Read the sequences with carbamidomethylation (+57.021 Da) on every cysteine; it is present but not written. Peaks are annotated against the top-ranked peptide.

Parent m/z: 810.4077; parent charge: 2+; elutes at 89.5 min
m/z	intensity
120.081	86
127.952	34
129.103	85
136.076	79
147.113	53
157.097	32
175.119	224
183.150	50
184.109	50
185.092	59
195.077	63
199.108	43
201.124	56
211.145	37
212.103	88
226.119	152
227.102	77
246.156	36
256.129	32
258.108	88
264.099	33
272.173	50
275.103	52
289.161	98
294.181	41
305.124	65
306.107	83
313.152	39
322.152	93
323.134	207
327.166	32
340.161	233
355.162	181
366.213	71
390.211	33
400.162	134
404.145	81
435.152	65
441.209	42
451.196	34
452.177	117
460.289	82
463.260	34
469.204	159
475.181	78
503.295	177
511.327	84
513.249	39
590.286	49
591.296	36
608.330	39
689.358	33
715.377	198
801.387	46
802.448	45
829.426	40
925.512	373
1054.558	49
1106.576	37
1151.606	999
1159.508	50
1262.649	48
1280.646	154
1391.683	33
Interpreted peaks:
175.119: y1 +R
390.211: y3 +SQ
503.295: y4 +L
715.377: y6 +PD
925.512: y8 +PL
463.260: y8++
1054.558: y9 +E
1151.606: y10 +P
1280.646: y11 +E
212.103: b2 +NP
340.161: b3 +Q
469.204: b4 +E
1262.649: y11-H2O
1391.683: y12-NH3
195.077: b2-NH3
322.152: b3-H2O
323.134: b3-NH3
451.196: b4-H2O
452.177: b4-NH3
184.109: a2
441.209: a4
183.150: internal PL-CO
199.108: internal EP-CO
201.124: internal LS
211.145: internal PL
226.119: internal PQ
227.102: internal EP
258.108: internal QE
355.162: internal PQE
Sequence: NPQEPEPLPDLSQR (confidence 99%)
Molecular formula: C69H110N20O25
Precursor error: +3.5 ppm
Bond coverage: 9 of 13
Protein match: Transmembrane protein (CELE_T01G1.2, O45723)
Location: 107-120
Taxon: Caenorhabditis elegans

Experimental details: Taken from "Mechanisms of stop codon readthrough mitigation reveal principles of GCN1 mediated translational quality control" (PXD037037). The study covers Caenorhabditis elegans and Homo sapiens. Digestion enzyme: trypsin. Setup: Q Exactive HF, HCD.